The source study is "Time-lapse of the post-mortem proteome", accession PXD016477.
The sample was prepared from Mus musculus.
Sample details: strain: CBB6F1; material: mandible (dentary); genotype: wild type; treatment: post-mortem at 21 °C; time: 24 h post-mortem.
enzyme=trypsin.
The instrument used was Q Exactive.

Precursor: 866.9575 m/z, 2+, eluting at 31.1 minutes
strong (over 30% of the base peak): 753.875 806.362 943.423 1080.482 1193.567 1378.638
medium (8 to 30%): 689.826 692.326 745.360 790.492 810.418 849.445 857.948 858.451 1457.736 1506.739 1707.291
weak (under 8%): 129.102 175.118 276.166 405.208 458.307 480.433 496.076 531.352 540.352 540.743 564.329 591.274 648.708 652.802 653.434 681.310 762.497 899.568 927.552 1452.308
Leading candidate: ILKGQLHHNTGEETR
How sure: very high
Backbone bonds with an ion: 12 of 14
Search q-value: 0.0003
Fragment ions:
175.118: y1
276.166: y2
405.208: y3
540.352: b5
540.743: y9^2
591.274: y5
652.802: y11-NH3^2
653.434: b6
681.310: y12-NH3^2
689.826: y12^2
692.326: y6
745.360: y13-NH3^2
753.875: y13^2
762.497: a7
790.492: b7
806.362: y7
810.418: y14^2
857.948: precursor-H2O^2
858.451: precursor-NH3^2
927.552: b8
943.423: y8
1080.482: y9
1193.567: y10
1378.638: y12
1457.736: b13
1506.739: y13